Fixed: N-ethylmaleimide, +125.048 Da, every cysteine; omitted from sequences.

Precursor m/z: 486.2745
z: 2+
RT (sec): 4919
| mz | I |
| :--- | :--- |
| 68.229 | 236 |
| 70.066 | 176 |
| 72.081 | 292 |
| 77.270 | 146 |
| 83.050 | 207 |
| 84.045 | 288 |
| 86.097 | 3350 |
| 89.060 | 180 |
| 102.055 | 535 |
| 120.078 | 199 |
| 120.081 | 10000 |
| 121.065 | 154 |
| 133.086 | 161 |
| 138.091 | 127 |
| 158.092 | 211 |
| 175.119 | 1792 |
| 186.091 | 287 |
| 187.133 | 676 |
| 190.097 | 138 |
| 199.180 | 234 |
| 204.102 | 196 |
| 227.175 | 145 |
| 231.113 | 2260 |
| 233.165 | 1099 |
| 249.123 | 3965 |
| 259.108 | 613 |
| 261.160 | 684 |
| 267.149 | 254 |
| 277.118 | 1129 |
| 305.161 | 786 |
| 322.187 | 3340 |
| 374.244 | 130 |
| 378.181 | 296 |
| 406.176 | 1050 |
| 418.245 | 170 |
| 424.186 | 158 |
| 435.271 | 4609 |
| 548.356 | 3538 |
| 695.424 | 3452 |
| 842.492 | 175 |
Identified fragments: 120.081 [imm. F]; 435.271 [y3]; 249.123 [a2]; 548.356 [y4]; 695.424 [y5]; 86.097 [imm. L/I]; 322.187 [y2]; 175.119 [y1]; 277.118 [b2]; 233.165 [internal FL-CO]; 406.176 [b3-H2O]; 305.161 [y2-NH3]; 261.160 [internal FL]; 259.108 [b2-H2O]; 102.055 [a1]; 84.045 [imm. E-H2O]; 199.180 [internal LI-CO]; 158.092 [y1-NH3]; 842.492 [y6]; 418.245 [y3-NH3]; 424.186 [b3]; 227.175 [internal LI]; 374.244 [internal FLI]
Interpretation: EFFLIFR (0.90)
Bonds covered: 6 of 6; Source protein: EF-hand domain-containing protein (efhd-1, Q9U2A6); Species: Caenorhabditis elegans; Measured neutral mass: 970.534 Da

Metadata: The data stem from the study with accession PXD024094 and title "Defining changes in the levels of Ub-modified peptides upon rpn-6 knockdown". Sampled organism(s): Caenorhabditis elegans. The sample was digested using trypsin. Instrument used: Q Exactive HF. Fragmentation used: HCD.